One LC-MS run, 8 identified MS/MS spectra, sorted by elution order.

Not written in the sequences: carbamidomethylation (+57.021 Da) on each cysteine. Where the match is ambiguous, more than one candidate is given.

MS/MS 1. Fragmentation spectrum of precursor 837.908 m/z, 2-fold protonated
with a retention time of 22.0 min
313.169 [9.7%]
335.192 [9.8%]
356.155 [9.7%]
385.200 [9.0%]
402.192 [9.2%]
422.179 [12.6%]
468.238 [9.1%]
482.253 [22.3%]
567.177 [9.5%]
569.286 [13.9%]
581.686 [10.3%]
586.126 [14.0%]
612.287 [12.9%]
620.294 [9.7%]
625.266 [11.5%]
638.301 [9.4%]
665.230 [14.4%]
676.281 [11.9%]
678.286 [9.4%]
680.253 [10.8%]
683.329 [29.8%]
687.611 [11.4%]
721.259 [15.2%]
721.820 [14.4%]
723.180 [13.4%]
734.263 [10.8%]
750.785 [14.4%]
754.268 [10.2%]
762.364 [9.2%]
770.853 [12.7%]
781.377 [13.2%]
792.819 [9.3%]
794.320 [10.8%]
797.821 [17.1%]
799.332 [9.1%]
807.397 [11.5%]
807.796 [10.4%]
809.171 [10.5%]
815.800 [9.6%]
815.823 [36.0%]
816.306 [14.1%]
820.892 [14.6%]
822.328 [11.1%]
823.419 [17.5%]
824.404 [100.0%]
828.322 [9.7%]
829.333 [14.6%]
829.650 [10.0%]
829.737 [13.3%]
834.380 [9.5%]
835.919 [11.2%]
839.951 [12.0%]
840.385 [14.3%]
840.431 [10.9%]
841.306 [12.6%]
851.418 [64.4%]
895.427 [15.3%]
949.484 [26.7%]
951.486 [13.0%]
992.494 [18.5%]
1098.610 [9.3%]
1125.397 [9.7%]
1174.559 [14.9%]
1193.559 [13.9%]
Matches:
#1 PGLVDSNPAPPEPQEK [90%]
Mods: none | Calculated mass: 1673.8261 Da | Bonds covered: 5 of 15 | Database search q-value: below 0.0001 | Order taken from the database: P1-D5, P8-A9, P10-E12, P13-K16
Fragment ions:
- 482.253: b5
- 569.286: b6
- 612.287: y5-H2O
- 683.329: b7
- 762.364: b8-H2O
- 823.419: a9
- 824.404: y7
- 834.380: b9-NH3
- 851.418: b9
- 992.494: y9
- 1174.559: b12
- 1193.559: y11

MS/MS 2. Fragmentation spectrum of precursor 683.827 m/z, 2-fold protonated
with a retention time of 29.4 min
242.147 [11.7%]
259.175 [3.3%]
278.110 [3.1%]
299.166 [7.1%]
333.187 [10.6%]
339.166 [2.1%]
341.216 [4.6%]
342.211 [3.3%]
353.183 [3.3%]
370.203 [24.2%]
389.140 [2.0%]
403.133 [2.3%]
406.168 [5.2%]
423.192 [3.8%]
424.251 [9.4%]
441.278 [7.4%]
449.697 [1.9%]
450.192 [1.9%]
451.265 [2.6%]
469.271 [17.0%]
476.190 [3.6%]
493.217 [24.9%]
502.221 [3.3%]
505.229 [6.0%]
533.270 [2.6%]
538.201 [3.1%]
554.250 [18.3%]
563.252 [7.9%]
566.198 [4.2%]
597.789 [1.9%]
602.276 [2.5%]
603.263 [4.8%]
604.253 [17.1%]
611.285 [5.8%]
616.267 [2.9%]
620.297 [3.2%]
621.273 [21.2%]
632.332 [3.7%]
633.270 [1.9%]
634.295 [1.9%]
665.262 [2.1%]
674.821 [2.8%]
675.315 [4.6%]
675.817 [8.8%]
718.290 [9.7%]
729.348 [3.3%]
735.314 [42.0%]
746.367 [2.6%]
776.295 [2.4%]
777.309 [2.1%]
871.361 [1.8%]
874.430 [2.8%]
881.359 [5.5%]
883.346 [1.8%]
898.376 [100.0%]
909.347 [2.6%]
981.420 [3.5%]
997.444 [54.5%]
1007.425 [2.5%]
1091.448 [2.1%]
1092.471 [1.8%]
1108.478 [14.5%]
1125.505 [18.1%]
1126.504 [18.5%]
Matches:
#1 AGLQVYNQCWK [99%]
Mods: only the fixed ones | Calculated mass: 1365.6500 Da | Bonds covered: 7 of 10 | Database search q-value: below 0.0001 | Order taken from the database: A1-L3, W10-K11
Fragment ions:
- 242.147: b3
- 278.110: YN internal
- 299.166: GLQ internal
- 333.187: y2
- 341.216: LQV internal
- 342.211: a4
- 370.203: b4
- 403.133: NQC internal
- 406.168: YNQ internal
- 441.278: a5
- 451.265: b5-H2O
- 469.271: b5
- 476.190: y3-NH3
- 493.217: y3
- 563.252: y8(2+)
- 566.198: YNQC internal
- 603.263: y4-H2O
- 604.253: y4-NH3
- 611.285: y9-NH3(2+)
- 621.273: y4
- 632.332: b6
- 674.821: p-H2O(2+)
- 675.315: p-NH3(2+)
- 718.290: y5-NH3
- 729.348: b7-NH3
- 735.314: y5
- 746.367: b7
- 874.430: b8
- 898.376: y6
- 997.444: y7
- 1108.478: y8-NH3
- 1125.505: y8
- 1126.504: y8+i

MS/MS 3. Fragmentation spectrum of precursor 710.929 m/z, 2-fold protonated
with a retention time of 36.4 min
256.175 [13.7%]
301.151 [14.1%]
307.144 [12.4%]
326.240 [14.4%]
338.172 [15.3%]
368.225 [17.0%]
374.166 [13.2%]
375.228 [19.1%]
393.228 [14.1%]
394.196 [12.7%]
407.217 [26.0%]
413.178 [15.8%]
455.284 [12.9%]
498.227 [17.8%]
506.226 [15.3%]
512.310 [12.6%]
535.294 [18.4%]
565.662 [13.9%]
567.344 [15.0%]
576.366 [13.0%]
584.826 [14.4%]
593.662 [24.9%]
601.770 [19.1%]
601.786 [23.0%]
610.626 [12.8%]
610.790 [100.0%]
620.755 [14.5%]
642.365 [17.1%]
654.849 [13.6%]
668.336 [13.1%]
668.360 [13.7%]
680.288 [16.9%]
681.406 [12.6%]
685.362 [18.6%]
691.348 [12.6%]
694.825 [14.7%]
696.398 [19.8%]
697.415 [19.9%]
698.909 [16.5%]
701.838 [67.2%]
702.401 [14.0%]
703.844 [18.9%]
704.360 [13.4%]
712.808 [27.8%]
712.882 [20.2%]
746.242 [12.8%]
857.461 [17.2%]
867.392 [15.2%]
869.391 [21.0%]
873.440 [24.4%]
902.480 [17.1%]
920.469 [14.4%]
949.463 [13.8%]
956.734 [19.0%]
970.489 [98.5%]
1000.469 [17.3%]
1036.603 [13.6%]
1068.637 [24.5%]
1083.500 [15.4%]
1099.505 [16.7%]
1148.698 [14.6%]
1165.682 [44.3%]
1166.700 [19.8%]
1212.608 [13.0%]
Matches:
#1 VRPELTLVQPLR [90%]
Mods: none | Calculated mass: 1419.8562 Da | Bonds covered: 5 of 11 | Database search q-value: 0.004 | Order taken from the database: V1-R2, E4-T6, L7-Q9, L11-R12
Fragment ions:
- 256.175: b2
- 368.225: y3-NH3
- 567.344: b10(2+)
- 696.398: b6
- 1036.603: b9
- 1068.637: y9
- 1165.682: y10

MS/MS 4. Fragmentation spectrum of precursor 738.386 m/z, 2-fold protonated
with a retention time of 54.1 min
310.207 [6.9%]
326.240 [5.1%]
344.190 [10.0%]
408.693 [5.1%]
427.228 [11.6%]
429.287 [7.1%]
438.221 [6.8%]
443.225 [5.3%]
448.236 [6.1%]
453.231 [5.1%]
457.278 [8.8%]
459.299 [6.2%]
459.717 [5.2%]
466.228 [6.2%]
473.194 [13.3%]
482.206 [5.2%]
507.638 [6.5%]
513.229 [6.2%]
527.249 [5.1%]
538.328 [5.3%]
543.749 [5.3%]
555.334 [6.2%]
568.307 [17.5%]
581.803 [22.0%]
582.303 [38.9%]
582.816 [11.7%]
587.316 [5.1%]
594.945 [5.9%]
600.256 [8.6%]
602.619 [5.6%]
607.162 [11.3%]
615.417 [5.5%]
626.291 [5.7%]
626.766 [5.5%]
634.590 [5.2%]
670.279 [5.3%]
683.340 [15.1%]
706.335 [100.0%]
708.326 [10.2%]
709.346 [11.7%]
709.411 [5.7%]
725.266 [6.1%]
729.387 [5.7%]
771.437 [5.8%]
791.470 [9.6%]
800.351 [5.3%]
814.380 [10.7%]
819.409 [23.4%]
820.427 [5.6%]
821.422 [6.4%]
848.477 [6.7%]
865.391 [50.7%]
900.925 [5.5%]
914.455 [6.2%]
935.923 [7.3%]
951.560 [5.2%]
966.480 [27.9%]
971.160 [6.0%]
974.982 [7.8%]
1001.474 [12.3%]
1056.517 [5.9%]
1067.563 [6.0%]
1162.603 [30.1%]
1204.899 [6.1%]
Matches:
#1 ALEPVFLPPYDSK [90%]
Mods: none | Calculated mass: 1474.7708 Da | Bonds covered: 4 of 12 | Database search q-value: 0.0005 | Order taken from the database: A1-E3, P4-V5, P8-K13
Fragment ions:
- 344.190: PVF internal
- 457.278: PVFL internal
- 473.194: PPYD internal
- 581.803: y10(2+)
- 706.335: y6
- 729.387: p-H2O(2+)
- 819.409: y7
- 966.480: y8
- 1162.603: y10

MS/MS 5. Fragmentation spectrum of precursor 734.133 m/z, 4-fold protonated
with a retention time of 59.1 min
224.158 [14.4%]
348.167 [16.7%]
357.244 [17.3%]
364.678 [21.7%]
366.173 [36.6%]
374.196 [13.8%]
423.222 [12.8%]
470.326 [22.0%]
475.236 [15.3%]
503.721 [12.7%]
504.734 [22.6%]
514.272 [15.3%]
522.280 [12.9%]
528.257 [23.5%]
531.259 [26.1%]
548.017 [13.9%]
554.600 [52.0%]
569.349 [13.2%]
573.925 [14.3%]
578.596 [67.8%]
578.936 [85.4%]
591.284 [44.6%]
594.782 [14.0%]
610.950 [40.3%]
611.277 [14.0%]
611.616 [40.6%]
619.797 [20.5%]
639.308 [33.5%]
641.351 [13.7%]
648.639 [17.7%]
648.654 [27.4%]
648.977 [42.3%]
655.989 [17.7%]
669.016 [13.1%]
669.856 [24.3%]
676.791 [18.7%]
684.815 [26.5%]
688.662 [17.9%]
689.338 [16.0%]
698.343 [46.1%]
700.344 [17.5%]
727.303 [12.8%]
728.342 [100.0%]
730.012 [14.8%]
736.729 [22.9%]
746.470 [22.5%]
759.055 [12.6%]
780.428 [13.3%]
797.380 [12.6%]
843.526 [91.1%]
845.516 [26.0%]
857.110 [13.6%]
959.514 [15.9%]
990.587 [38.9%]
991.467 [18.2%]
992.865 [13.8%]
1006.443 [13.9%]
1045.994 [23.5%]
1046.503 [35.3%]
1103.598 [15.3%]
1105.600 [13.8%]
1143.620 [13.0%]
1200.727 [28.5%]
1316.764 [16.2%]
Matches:
#1 HLDPQHPQTIEQGHDPLFPIYLPLK [90%]
Mods: none | Calculated mass: 2932.5236 Da | Bonds covered: 10 of 24 | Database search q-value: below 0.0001 | Order taken from the database: H1-D3, P4-Q5, P7-D15, I20-Y21, P23-K25
Fragment ions:
- 348.167: b3-H2O
- 357.244: y3
- 364.678: b6(2+)
- 366.173: b3
- 470.326: y4
- 578.596: b15(3+)
- 591.284: b5
- 610.950: b16(3+)
- 648.654: b17(3+)
- 700.344: a6
- 728.342: b6
- 730.012: b19(3+)
- 746.470: y6
- 843.526: y7
- 990.587: y8
- 1045.994: b18(2+)
- 1046.503: b18(2+)+i
- 1103.598: y19(2+)
- 1200.727: y10

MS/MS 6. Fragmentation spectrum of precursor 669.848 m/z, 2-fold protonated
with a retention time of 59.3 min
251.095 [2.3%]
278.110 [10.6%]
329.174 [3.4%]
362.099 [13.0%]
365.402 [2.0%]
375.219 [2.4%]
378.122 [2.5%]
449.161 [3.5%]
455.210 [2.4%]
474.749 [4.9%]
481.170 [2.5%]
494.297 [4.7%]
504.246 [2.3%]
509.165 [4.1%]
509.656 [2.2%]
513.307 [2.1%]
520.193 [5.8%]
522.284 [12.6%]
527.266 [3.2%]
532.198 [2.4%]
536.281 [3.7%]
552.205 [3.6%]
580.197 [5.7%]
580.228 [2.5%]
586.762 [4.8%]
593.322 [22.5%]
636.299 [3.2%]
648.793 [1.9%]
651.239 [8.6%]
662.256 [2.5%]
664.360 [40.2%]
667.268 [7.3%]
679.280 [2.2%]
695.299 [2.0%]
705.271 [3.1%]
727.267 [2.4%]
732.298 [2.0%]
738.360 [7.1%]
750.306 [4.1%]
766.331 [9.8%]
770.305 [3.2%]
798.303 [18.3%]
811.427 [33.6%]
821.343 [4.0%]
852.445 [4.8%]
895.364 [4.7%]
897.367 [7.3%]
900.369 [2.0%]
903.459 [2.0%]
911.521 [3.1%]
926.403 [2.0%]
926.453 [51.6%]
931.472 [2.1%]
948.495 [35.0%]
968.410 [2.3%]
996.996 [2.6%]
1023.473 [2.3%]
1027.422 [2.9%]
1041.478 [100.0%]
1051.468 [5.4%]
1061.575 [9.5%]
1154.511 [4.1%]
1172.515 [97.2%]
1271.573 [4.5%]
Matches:
#1 YNLPIDELSFK [90%]
Mods: none | Calculated mass: 1337.6867 Da | Bonds covered: 4 of 10 | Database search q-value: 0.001 | Order taken from the database: Y1-N2, P4-I5, D6-E7, L8-K11
Fragment ions:
- 278.110: b2
- 474.749: y8(2+)
- 494.297: y4
- 522.284: y9-H2O(2+)
- 738.360: y6
- 931.472: y8-NH3
- 948.495: y8
- 1061.575: y9

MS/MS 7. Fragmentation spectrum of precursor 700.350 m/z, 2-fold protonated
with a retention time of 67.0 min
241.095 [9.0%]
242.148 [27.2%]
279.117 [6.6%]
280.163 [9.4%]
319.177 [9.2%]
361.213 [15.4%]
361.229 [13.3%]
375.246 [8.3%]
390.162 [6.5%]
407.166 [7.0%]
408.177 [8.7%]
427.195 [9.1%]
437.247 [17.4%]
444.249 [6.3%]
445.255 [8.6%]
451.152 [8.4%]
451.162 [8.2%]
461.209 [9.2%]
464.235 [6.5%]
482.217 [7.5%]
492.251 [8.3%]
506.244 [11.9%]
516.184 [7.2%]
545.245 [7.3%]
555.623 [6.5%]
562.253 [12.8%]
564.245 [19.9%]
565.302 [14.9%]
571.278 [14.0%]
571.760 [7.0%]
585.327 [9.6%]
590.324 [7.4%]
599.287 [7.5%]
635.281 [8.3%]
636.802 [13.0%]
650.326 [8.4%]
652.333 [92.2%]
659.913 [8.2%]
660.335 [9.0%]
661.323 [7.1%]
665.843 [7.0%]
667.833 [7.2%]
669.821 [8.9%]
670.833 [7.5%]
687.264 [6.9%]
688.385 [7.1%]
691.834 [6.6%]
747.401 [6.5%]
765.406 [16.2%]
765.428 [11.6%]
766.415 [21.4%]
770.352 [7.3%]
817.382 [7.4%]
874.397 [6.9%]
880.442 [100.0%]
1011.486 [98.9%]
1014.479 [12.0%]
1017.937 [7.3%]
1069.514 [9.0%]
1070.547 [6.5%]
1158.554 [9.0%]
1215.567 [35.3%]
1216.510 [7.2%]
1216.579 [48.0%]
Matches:
#1 ALGFMDLSQYVR [99%]
Mods: none | Calculated mass: 1398.6966 Da | Bonds covered: 8 of 11 | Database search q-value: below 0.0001 | Order taken from the database: A1-L2, Y10-R12
Fragment ions:
- 242.148: b3
- 437.247: y3
- 451.162: GFMD internal
- 506.244: y8(2+)
- 565.302: y4
- 599.287: y10-H2O(2+)
- 635.281: b6
- 652.333: y5
- 691.834: p-NH3(2+)
- 747.401: y6-H2O
- 765.428: y6
- 817.382: b8-H2O
- 880.442: y7
- 1011.486: y8
- 1158.554: y9
- 1215.567: y10
- 1216.579: y10+i

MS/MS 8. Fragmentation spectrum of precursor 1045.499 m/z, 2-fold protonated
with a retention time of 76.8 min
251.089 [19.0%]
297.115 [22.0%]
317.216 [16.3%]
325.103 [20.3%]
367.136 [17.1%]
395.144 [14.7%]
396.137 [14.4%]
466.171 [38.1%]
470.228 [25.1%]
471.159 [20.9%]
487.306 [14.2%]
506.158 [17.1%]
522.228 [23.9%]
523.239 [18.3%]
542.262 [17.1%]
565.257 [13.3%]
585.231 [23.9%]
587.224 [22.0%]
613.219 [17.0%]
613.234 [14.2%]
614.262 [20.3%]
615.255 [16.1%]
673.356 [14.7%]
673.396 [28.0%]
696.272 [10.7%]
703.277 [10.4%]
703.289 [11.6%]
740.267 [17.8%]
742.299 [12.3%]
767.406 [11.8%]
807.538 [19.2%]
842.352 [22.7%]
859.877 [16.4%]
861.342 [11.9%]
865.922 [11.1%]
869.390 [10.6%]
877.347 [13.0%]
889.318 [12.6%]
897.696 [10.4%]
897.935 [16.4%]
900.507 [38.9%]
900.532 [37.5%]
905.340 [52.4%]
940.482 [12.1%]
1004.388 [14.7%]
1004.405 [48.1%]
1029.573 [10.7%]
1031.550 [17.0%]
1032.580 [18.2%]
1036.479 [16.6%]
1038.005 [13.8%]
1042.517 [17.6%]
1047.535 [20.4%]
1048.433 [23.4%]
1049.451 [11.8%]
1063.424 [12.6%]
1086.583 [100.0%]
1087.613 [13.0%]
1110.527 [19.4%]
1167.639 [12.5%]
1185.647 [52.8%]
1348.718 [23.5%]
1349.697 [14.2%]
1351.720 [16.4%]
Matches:
#1 CYAAFEYVGENIWLGGIK [99%]
Mods: only the fixed ones | Calculated mass: 2088.9979 Da | Bonds covered: 10 of 17 | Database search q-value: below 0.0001 | Order taken from the database: C1-A3, N11-I12, W13-G15, G16-K18
Fragment ions:
- 317.216: y3
- 367.136: a3
- 395.144: b3
- 466.171: b4
- 613.234: b5
- 673.396: y6
- 877.347: a7
- 900.532: y8
- 905.340: b7
- 1004.405: b8
- 1029.573: y9
- 1036.479: p-H2O(2+)
- 1086.583: y10
- 1167.639: y11-H2O
- 1185.647: y11
- 1348.718: y12

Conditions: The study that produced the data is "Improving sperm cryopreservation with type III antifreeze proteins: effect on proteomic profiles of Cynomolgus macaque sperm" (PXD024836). Experimental condition: organism: Macaca fascicularis; material: sperm. Protein digestion was performed with trypsin. The measurements were made on timsTOF Pro.